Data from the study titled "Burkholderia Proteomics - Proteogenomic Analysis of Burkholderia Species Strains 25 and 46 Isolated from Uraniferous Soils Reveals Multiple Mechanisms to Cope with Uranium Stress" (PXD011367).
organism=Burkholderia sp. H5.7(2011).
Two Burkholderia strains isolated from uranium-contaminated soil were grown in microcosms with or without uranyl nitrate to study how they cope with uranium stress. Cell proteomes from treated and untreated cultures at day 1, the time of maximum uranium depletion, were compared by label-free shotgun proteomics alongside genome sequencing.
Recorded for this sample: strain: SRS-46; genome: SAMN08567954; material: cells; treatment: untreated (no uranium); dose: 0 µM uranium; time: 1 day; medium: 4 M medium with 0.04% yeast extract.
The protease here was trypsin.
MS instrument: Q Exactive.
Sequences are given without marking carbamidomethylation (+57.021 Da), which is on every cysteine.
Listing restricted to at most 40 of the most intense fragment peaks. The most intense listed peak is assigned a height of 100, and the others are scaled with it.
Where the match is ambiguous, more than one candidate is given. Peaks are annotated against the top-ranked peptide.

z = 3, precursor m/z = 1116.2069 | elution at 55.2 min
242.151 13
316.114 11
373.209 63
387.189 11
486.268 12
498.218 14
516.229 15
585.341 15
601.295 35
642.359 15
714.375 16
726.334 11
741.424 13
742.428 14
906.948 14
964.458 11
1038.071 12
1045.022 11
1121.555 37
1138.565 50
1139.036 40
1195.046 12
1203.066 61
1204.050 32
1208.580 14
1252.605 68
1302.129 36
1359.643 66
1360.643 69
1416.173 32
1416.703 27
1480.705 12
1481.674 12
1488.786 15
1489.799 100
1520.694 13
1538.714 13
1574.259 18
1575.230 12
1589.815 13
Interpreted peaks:
y3 +PEK 373.209
y5 +NN 601.295
y6 +I 714.375
y9 +PYF 1121.555
y10 +S 1208.580
y15^2+ 906.948
y19^2+ 1138.565
y20^2+ +E 1203.066
y21^2+ +V 1252.605
y22^2+ +V 1302.129
y23^2+ +D 1359.643
y24^2+ +L 1416.173
y25^2+ +E 1480.705
b4 387.189
b5 +E 516.229
b5-H2O 498.218
b7-H2O 726.334
int(ADE) 316.114
Call: SLADELDVVEGMQFDRGYLSPYFINNPEK
Chance of being right: 90%
Mods: none; Elemental formula: C150H224N36O49S; Theoretical neutral mass: 3345.5864 Da; Error: +3.7 ppm; Share of listed intensity explained: 53%; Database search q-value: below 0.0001; Order taken from the database: S1-D4, G11-F14, D15-L19, P21-F23, P27-K29